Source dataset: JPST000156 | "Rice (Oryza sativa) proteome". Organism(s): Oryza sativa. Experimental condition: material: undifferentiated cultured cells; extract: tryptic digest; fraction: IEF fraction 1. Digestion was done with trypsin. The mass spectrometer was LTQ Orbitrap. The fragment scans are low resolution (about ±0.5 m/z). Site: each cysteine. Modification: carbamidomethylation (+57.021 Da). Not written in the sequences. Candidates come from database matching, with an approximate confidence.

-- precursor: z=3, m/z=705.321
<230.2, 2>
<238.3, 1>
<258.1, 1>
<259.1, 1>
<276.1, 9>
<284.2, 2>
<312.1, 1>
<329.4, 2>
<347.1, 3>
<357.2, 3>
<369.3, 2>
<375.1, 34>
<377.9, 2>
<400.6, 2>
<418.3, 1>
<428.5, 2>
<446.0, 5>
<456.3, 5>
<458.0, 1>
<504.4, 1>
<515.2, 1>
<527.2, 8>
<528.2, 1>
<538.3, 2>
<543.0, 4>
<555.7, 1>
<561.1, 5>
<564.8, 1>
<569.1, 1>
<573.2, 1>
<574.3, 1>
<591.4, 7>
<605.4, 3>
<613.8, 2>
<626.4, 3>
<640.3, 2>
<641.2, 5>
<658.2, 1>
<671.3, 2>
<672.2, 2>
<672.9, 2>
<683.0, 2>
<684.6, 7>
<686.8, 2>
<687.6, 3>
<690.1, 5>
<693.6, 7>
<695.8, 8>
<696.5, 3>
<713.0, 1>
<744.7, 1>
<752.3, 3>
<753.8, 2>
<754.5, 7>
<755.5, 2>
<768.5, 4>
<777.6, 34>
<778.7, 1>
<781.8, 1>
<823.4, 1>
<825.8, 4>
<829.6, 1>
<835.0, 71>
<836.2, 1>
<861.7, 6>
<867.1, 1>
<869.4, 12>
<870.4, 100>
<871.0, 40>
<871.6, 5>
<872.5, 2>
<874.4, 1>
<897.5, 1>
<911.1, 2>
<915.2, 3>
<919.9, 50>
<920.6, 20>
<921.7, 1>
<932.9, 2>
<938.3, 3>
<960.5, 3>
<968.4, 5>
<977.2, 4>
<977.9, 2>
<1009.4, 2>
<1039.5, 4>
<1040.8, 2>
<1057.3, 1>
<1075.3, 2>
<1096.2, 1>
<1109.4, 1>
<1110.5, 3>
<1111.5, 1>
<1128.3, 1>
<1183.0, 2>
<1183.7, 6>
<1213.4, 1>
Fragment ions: y4 at 456.3, y5 +A at 527.2, y6 +V at 626.4, y8 +GA at 754.5, y9 +D at 869.4, y10 +V at 968.4, y11 +A at 1039.5, y12 +A at 1110.5, y13(2+) +A at 591.4, y15(2+) +SV at 684.6, y17(2+) +EG at 777.6, y18(2+) +D at 835.0, y19(2+) +A at 870.4, y20(2+) +V at 919.9, b2 +CD at 276.1, b3 +V at 375.1, b4 +A at 446.0, b5 +D at 561.1, b6 +E at 690.1, b11 at 1075.3, b11(2+) at 538.3, b3-H2O at 357.2, a3 at 347.1, y5 M+1 at 528.2, y8 M+1 at 755.5, y12 M+1 at 1111.5
Call: CDVADEGSVAAAVDGAVASHGR (99%)
Monoisotopic mass: 2112.9494 Da | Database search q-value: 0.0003 | Source protein: NAD dependent epimerase/dehydratase family protein, expressed (LOC_Os11g32030, Q2R3G3) | Position in protein: 94-115 | Taxon: Oryza sativa | Observed mass: 2112.941 Da | Residues the ladder does not order: C1-D2, S8-V9, G15-A16, S19-R22